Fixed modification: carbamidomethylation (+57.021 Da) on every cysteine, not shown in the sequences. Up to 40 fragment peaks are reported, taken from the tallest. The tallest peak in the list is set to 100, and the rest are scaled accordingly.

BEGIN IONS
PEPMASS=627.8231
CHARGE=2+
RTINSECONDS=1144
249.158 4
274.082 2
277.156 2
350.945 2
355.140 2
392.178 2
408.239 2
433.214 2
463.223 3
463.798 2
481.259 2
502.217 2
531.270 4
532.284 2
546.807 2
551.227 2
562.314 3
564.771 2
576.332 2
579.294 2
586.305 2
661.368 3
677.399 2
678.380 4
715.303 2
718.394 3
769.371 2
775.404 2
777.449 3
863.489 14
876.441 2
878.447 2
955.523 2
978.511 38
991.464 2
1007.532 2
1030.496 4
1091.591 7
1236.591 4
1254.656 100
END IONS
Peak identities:
576.332: y5
863.489: y8 +SVT
978.511: y9 +D
1091.591: y10 +L
277.156: b2 +YL
392.178: b3 +D
991.464: b9-H2O
249.158: a2
1254.656: parent
Best candidate: YLDSVTKDSVK
Match probability: 0.90
Modifications: none | Elemental formula: C55H91N13O20 | Backbone bonds with an ion: 4 of 10 | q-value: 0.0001 | Protein's organism: Flavobacterium johnsoniae | Precursor neutral mass: 1253.632 Da

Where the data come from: The sample was prepared from Flavobacterium johnsoniae. The protease used was trypsin. The experiment used timsTOF Pro as its mass spectrometer.